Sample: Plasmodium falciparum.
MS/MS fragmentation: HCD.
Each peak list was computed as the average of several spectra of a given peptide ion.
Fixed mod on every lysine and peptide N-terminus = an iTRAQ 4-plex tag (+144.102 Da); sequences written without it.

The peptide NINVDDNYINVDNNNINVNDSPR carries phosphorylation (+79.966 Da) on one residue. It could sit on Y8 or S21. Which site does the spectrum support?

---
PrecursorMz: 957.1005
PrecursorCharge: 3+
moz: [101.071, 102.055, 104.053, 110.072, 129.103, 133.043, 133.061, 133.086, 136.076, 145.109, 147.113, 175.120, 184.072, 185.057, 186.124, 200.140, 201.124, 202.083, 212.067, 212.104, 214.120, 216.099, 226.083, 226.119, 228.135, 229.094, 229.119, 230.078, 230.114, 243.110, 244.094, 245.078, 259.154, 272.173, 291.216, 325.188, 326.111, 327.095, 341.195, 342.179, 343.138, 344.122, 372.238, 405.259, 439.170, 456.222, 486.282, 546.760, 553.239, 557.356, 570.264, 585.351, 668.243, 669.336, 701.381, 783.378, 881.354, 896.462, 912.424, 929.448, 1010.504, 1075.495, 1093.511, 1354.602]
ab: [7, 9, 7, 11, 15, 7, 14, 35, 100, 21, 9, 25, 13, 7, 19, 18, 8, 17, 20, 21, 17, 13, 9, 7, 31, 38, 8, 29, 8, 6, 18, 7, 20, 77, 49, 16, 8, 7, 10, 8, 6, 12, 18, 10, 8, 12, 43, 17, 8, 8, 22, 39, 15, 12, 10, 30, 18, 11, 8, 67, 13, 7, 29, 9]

The modification lies on S21, hence NINVDDNYINVDNNNINVNDS(+79.97)PR. ion(s): y3 at 439.170, y5 at 668.243 and y7 at 881.354 | fits: S21 | does not fit: Y8.

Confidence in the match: very strong, 99%
Peak labels:
136.076,Y immonium
145.109,whole tag
175.120,y1
186.124,internal NV-CO
200.140,internal IN-CO
202.083,internal DN-CO
214.120,internal NV
228.135,internal IN
229.094,internal NN
230.078,internal DN
259.154,b1
272.173,y2
326.111,y5-NH3(2+)
341.195,y3-H3PO4
342.179,internal NNI
343.138,internal NNN
344.122,internal DNN
372.238,b2
439.170,y3
456.222,y4-H3PO4
486.282,b3
557.356,a4
570.264,y5-H3PO4
585.351,b4
668.243,y5
669.336,y6-H3PO4
783.378,y7-H3PO4
881.354,y7
896.462,y8-H3PO4
912.424,b7-NH3
929.448,b7
1010.504,y9-H3PO4
1075.495,b8-NH3